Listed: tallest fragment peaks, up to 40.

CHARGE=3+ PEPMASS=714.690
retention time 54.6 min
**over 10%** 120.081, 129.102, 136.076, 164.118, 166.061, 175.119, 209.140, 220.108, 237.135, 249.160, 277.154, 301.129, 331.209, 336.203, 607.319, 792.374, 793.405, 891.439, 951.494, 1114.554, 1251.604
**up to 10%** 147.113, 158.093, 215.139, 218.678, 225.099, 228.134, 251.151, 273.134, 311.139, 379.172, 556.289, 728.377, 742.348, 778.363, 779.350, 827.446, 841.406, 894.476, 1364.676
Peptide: VHVM(+15.99)SHALHYGTSVFEGVR
Estimated confidence: high
Alternatives: none close
Molecular formula: C95H144N28O27S | Calculated monoisotopic mass: 2141.0476 Da | Matched intensity: 67% | Bond coverage: 11 of 18 | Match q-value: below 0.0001 | Source protein: Branched-chain-amino-acid aminotransferase (ilvE, B4F1U2) | Position in protein: 22-40 | Species: Proteus mirabilis | Order taken from the database: V1-H2, M4-A7, S13-V14, F15-E16, G17-V18
Peak annotations: y1 = 175.12, y3 = 331.21, y5 = 607.32, y7 = 793.41, y8 = 894.48, y9 = 951.49, y10 = 1114.55, y11 = 1251.60, y12 = 1364.68, b2 = 237.14, b3 = 336.20, b7 = 778.36, b8 = 891.44, y1-NH3 = 158.09, a2 = 209.14, int SH = 225.10, int LH = 251.15, int HY-CO = 273.13, int HY = 301.13, F immonium = 120.08, Y immonium = 136.08

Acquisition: Organisms in this study: Candida albicans and Proteus mirabilis HI4320. Recorded for this sample: strain: HI4320; medium: KBM cell culture medium; treatment: none (unconditioned medium); time: 5 h. The digestion used trypsin. Measured on Q Exactive HF.